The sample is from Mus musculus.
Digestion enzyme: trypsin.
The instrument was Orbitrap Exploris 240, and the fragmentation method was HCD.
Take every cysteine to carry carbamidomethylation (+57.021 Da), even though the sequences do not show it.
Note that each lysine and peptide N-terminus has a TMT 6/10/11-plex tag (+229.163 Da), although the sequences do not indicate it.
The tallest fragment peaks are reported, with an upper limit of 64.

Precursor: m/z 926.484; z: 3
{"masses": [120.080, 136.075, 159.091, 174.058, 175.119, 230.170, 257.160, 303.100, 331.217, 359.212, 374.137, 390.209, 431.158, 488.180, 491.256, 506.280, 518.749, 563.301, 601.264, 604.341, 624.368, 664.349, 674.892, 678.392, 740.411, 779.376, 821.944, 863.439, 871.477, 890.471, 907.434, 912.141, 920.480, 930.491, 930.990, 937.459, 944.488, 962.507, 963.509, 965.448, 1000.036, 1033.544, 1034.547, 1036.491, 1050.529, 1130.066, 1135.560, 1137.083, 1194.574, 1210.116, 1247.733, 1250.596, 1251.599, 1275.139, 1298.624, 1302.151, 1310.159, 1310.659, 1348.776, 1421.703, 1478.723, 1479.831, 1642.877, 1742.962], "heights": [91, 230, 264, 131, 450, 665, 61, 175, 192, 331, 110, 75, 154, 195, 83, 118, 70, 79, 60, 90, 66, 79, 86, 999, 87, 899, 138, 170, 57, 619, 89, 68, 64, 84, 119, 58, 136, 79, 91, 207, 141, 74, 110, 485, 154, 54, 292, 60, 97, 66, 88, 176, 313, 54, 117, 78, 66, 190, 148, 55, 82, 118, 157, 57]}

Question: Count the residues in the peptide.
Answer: 20 residues.

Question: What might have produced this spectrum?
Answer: EFGTDWAVYMTKPDGTFVVR, 0.99

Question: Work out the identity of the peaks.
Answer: 678.392 y6, 779.376 b5, 230.170 whole tag, 890.471 y8, 1036.491 b7, 175.119 y1, 359.212 b1, 1135.560 b8, 159.091 imm W, 136.075 imm Y, 965.448 b6, 331.217 a1, 1642.877 y12, 1050.529 b14^2+, 1348.776 y10, 1000.036 y15^2+, 821.944 y12^2+, 944.488 b12^2+, 506.280 b2, 1298.624 b9, 1194.574 b17-NH3^2+, 120.080 imm F, 604.341 y5-NH3, 1247.733 y9, 740.411 y11^2+, 674.892 y10^2+, 563.301 b3, 664.349 b4, 1210.116 y19^2+, 624.368 y9^2+, 920.480 precursor-H2O^3+, 257.160 y2-NH3, 937.459 a6, 871.477 y13^2+

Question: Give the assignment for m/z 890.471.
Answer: m/z 890.471 is due to y8, that is, the last 8 residues (PDGTFVVR), charge 1+.

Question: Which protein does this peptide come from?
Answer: Cytidine deaminase (Cda, P56389), residues 108 to 127.

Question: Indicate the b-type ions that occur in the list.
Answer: b1, b2, b3, b4, b5, b6, b7, b8, b9, b12 and b14.

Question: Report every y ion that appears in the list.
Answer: y1, y6, y8, y9, y10, y11, y12, y13, y15 and y19.